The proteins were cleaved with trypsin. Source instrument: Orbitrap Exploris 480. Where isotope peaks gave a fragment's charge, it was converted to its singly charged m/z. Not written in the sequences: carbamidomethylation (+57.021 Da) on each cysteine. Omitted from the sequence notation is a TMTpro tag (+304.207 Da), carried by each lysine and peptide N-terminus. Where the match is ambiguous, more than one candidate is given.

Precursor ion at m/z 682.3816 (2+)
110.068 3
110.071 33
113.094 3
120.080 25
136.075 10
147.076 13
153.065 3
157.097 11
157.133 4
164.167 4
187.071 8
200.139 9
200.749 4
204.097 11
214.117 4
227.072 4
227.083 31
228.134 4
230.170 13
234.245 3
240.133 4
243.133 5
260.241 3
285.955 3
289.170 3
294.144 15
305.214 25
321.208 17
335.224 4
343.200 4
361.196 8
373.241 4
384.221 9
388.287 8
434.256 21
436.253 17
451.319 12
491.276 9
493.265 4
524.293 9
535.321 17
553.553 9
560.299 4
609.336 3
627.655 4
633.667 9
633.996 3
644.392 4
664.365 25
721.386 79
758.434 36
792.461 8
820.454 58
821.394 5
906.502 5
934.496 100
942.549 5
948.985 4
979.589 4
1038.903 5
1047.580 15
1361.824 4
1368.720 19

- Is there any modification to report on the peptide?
  No reportable modification.

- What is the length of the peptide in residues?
  Residues: 10.

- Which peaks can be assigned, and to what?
  y2 +AN 204.097; b1 +M 436.253; b2 +V 535.321; b3 +E 664.365; b4 +G 721.386; b5 +V 820.454; b6 +N 934.496; b7 +I 1047.580; y2-NH3 187.071; a5 792.461; a6 906.502; int. GV 157.097; int. NI-CO 200.139; int. VN 214.117; int. NI 228.134; int. GVNI 384.221; whole tag 305.214

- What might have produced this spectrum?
  MVEGVNILAN
Certainty: 99%

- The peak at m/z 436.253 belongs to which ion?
  Peak m/z 436.253 -> b1: the first residue (M), charge 1+.

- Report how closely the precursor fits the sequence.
  m/z calculated: 682.3824. Resulting error: -1.1 ppm.

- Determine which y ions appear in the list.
  y2.